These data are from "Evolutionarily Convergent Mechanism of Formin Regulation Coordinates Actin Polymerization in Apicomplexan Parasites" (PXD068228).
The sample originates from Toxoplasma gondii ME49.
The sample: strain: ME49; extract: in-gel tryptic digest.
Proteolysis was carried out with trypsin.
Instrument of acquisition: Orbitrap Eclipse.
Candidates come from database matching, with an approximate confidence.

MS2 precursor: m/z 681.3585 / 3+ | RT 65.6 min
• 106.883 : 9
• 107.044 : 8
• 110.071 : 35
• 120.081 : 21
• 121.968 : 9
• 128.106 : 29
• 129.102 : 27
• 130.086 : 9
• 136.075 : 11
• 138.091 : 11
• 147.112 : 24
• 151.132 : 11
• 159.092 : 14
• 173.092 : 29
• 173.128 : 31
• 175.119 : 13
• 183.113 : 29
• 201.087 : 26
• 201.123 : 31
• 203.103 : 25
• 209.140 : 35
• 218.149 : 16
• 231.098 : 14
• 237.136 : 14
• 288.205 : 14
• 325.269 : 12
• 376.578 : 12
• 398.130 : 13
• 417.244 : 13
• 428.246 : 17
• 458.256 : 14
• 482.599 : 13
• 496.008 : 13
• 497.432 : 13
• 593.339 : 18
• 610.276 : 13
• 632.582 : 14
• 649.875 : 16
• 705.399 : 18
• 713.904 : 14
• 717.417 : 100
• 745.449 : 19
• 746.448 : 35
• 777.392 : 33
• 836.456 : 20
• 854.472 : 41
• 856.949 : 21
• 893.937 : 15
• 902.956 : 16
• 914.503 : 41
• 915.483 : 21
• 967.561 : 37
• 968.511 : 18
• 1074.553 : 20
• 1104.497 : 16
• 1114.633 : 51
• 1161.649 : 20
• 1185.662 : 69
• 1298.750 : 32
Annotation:
147.112  y1
218.149  y2
717.417  y7
854.472  y8
967.561  y9
1114.633  y10
1185.662  y11
593.339  y11(2+)
1298.750  y12
649.875  y12(2+)
713.904  y13(2+)
856.949  y16(2+)
201.123  b2
129.102  y1-H2O
130.086  y1-NH3
836.456  y8-H2O
705.399  y13-NH3(2+)
183.113  b2-H2O
173.128  a2
203.103  internal-TE-CO
231.098  internal-TE
110.071  H immonium
120.081  F immonium
Candidate sequences:
- VTEDGNQLAFIHPTSTLAK (prob. 0.99)
Modifications: none
Monoisotopic mass: 2041.0480 Da
Bond coverage: 11 of 18
Source protein: Helicase associated domain (Ha2) protein (TGME49_295070, A0A125YVK6)
Residues: 1399-1417
Taxon: Toxoplasma gondii
Measured neutral mass: 2041.054 Da
Order not fixed by the main ion series: V1-T2, D4-N6, P13-L17